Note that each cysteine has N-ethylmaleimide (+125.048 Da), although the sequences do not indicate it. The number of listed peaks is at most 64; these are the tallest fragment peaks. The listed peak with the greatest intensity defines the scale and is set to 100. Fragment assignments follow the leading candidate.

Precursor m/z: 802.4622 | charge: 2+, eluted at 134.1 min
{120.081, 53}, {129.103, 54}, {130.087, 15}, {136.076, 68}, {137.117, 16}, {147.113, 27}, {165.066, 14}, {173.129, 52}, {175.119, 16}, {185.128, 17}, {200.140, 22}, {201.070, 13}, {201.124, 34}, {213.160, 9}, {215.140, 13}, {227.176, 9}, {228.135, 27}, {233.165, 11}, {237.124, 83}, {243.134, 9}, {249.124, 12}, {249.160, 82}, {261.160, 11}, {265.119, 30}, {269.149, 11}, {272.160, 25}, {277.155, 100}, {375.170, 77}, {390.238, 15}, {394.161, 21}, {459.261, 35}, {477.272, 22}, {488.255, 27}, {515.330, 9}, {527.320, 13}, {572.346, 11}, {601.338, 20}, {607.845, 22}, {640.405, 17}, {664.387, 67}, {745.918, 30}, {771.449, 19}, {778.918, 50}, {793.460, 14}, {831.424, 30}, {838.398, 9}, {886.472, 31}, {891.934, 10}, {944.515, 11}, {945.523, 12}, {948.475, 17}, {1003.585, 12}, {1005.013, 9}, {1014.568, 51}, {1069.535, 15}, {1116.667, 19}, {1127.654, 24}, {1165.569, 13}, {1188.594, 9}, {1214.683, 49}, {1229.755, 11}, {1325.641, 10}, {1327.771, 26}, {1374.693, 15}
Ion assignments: y1-H2O (129.103), y1-NH3 (130.087), immonium Y (136.076), y1 (147.113), int LS-CO (173.129), int LS (201.124), int IL (227.176), a2 (249.160), b2 (277.155), y2 (375.170), b3 (390.238), b4-H2O (459.261), b4 (477.272), y3 (488.255), b5-H2O (572.346), y4 (601.338), y10^2 (607.845), y11^2 (664.387), y12^2 (745.918), y6 (771.449), p-H2O^2 (793.460), y7 (886.472), b9 (1003.585), y8 (1014.568), b10 (1116.667), y9 (1127.654), y10 (1214.683), b11 (1229.755), y11 (1327.771)
Ranked matches:
1) LYLSIKDGILLCK	99%
Modified residues: only the fixed ones | Calculated monoisotopic mass: 1602.9055 Da | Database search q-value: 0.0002

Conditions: Derived from Drosophila melanogaster. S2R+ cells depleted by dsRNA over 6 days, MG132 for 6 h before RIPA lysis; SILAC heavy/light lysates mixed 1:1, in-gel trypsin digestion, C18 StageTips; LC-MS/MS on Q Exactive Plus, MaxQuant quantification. Recorded for this sample: strain: S2R+; material: cells; silac mix: Hakai knockdown (heavy) vs lacZ control knockdown (light), forward. Protease: trypsin. For these measurements the instrument was Q Exactive Plus and fragmentation was done by HCD.